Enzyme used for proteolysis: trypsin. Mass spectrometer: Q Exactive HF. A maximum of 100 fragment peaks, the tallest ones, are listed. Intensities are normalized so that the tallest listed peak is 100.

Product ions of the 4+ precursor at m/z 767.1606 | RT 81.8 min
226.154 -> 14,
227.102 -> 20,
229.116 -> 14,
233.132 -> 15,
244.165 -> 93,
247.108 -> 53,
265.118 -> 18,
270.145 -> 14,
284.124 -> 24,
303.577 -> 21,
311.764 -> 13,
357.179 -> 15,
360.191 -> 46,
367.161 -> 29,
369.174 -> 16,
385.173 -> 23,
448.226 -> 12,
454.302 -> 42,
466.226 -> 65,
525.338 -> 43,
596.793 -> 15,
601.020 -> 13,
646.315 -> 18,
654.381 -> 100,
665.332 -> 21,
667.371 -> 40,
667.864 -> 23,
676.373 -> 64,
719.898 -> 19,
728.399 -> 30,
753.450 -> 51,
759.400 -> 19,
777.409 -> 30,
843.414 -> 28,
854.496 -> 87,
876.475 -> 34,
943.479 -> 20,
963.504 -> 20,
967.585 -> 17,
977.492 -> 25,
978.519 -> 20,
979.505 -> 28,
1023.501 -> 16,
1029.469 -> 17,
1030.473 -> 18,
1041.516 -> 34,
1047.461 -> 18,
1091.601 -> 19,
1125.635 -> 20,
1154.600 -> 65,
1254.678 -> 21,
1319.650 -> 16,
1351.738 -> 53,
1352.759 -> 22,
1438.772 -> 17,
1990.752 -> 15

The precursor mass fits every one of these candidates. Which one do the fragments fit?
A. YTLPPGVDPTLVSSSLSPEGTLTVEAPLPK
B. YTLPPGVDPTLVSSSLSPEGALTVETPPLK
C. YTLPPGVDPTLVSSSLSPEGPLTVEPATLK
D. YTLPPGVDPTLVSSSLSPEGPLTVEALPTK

A, which is YTLPPGVDPTLVSSSLSPEGTLTVEAPLPK.

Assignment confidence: very strong
Fragment matches:
226.154,y2-H2O
227.102,int. PE
229.116,int. VE
244.165,y2
247.108,b2-H2O
265.118,b2
284.124,int. PEG
360.191,b3-H2O
369.174,int. PGVD
385.173,int. PEGT
454.302,y4
466.226,int. PPGVD
525.338,y5
654.381,y6
667.371,y13-H2O²⁺
667.864,y13-NH3²⁺
676.373,y13²⁺
719.898,y14²⁺
728.399,b7
753.450,y7
843.414,b8
854.496,y8
967.585,y9
1023.501,b10-H2O
1041.516,b10
1125.635,y11
1154.600,b11
1254.678,y12
1351.738,y13
1438.772,y14